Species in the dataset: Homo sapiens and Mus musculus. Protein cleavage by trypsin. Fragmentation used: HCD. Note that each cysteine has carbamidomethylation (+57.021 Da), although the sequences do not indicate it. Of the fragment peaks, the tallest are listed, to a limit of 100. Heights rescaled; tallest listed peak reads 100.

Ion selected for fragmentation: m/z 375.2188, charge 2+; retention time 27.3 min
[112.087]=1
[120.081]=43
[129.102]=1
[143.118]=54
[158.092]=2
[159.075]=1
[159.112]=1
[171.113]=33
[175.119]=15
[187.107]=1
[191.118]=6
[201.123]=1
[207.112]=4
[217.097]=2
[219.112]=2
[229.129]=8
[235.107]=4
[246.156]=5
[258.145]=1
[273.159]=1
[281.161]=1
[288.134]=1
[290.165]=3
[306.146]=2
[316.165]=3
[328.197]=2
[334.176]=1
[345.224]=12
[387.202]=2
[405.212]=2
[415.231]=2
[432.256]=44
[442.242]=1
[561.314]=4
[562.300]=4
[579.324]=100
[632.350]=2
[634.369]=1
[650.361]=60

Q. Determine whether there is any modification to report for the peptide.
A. No, none.

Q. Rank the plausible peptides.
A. VAFSVAR - 90% / VAFSAVR - 5%
The evidence is split between these peptides.

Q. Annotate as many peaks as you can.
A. 112.087 = immonium R-NH3 | 120.081 = immonium F | 143.118 = a2 | 158.092 = y1-NH3 | 159.112 = int(SV-CO) | 171.113 = b2 | 175.119 = y1 | 187.107 = int(SV) | 191.118 = int(AF-CO) | 207.112 = int(FS-CO) | 217.097 = int(FS-H2O) | 219.112 = int(AF) | 229.129 = y2-NH3 | 235.107 = int(FS) | 246.156 = y2 | 258.145 = int(SVA) | 281.161 = y5-H2O^2 | 288.134 = int(AFS-H2O) | 290.165 = y5^2 | 306.146 = int(AFS) | 316.165 = int(FSV-H2O) | 328.197 = y3-NH3 | 334.176 = int(FSV) | 345.224 = y3 | 387.202 = b4-H2O | 405.212 = b4 | 415.231 = y4-NH3 | 432.256 = y4 | 561.314 = y5-H2O | 562.300 = y5-NH3 | 579.324 = y5 | 632.350 = y6-H2O | 650.361 = y6

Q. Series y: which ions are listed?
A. y1, y2, y3, y4, y5 and y6.

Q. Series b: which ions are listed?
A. b2 and b4.

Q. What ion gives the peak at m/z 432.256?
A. That's y4 at m/z 432.256, in other words the last 4 residues (SVAR), charge 1+.